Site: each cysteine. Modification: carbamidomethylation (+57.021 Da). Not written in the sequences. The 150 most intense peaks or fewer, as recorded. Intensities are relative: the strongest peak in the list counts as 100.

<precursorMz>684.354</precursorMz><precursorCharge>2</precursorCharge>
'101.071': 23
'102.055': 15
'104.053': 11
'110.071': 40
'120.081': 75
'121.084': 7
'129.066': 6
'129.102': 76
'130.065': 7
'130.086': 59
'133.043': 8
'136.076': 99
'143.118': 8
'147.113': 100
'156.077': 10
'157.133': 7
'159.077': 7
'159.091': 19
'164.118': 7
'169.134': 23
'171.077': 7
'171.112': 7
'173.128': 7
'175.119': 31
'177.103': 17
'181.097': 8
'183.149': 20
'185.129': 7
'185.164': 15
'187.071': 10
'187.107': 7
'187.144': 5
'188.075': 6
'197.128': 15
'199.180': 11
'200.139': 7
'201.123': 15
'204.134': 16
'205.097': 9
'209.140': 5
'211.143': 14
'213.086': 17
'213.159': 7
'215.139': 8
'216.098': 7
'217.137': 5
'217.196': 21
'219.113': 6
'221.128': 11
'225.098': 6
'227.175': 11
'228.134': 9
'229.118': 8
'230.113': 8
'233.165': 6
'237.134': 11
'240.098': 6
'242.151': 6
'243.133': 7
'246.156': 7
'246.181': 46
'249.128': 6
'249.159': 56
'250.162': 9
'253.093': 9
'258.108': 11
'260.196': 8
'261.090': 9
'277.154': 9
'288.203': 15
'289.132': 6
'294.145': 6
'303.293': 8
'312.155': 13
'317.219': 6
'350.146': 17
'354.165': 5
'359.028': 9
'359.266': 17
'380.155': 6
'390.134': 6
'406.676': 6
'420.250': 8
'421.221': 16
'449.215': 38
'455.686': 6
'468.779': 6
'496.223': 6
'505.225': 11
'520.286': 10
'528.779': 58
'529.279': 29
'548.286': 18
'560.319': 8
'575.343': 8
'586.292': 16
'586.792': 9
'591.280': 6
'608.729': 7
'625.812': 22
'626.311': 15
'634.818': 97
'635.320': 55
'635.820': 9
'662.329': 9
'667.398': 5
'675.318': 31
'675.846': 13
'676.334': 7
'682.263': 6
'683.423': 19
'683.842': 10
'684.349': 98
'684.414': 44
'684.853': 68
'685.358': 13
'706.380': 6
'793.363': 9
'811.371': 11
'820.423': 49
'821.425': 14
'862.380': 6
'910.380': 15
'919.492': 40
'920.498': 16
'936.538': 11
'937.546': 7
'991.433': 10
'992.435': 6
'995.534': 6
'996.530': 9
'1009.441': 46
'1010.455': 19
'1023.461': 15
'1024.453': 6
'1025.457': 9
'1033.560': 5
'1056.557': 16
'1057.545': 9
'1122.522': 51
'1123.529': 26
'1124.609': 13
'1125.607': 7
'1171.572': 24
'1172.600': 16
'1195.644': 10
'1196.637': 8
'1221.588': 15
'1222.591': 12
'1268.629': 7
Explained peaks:
147.11: y1+ +K
246.18: y2+ +V
359.27: y3+ +L
575.34: y5+ +SE
706.38: y6+ +M
820.42: y7+ +N
919.49: y8+ +V
1056.56: y9+ +H
528.78: y9++
1171.57: y10+ +D
586.29: y10++
1268.63: y11+ +P
634.82: y11++
197.13: b2+ +VP
312.16: b3+ +D
449.22: b4+ +H
548.29: b5+ +V
662.33: b6+ +N
793.36: b7+ +M
1009.44: b9+ +SE
505.23: b9++
1122.52: b10+ +L
1221.59: b11+ +V
129.10: y1-H2O+
130.09: y1-NH3+
625.81: y11-H2O++
294.15: b3-H2O+
862.38: b8-H2O+
991.43: b9-H2O+
496.22: b9-H2O++
169.13: a2+
421.22: a4+
520.29: a5+
675.85: precursor-NH3++
684.35: precursor++
185.16: LV-CO internal
209.14: HV-CO internal
213.09: PD internal
213.16: LV internal
215.14: EL-CO internal
225.10: DH-CO internal
237.13: HV internal
243.13: EL internal
253.09: DH internal
350.15: PDH internal
102.06: imm(E)
104.05: imm(M)
110.07: imm(H)
529.28: y9++ isotope
586.79: y10++ isotope
626.31: y11-H2O++ isotope
635.32: y11++ isotope
635.82: y11++ 2nd isotope
684.85: precursor++ isotope
685.36: precursor++ 2nd isotope
821.43: y7+ isotope
920.50: y8+ isotope
992.44: b9-H2O+ isotope
1123.53: b10+ isotope
1222.59: b11+ isotope
Ranked matches:
* VPDHVNMSELVK (99%)
Mods: none | Theoretical neutral mass: 1366.6915 Da | Share of listed intensity explained: 57% | Bonds covered: 10 of 11 | Source protein: Microtubule-associated protein 1 light chain 3 alpha (MAP1LC3A, Q9H492) | Species: Homo sapiens | Observed mass: 1366.693 Da | Specificity: one end was not made by the enzyme | Order not shown by the fragments: S8-E9

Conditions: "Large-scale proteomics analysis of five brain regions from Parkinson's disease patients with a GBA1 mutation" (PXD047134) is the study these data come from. Sample organism: Homo sapiens. Sample conditions: material: brain tissue; clinical group: idiopathic Parkinson's disease. Digestion enzyme: trypsin. The instrument in this experiment was Q Exactive HF; ions were fragmented by HCD.